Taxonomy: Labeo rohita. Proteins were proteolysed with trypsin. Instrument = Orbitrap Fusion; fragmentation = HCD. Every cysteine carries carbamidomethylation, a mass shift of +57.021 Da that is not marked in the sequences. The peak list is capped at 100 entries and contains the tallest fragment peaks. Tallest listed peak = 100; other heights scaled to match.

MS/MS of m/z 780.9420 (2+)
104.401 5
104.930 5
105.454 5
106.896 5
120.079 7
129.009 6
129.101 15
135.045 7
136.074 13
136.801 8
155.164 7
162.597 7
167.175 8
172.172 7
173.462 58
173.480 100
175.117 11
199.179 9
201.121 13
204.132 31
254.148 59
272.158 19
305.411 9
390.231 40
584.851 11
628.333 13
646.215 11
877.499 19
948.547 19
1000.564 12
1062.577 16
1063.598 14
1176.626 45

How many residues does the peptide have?
It contains 15 residues.

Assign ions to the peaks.
* 120.079 = immonium F
* 129.101 = y1-H2O
* 201.121 = int(SL)
* 204.132 = y2
* 254.148 = b3-H2O
* 272.158 = b3
* 390.231 = y4
* 877.499 = y8
* 948.547 = y9
* 1062.577 = y10
* 1176.626 = y11

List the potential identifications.
ASLINNAFQLVSVGK
Posterior probability: 99%
Other contenders: none

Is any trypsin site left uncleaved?
The peptide contains none.

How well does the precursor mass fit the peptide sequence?
The error is +1.5 ppm relative to the theoretical m/z of 780.9408.

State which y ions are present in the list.
y2, y4, y8, y9, y10 and y11.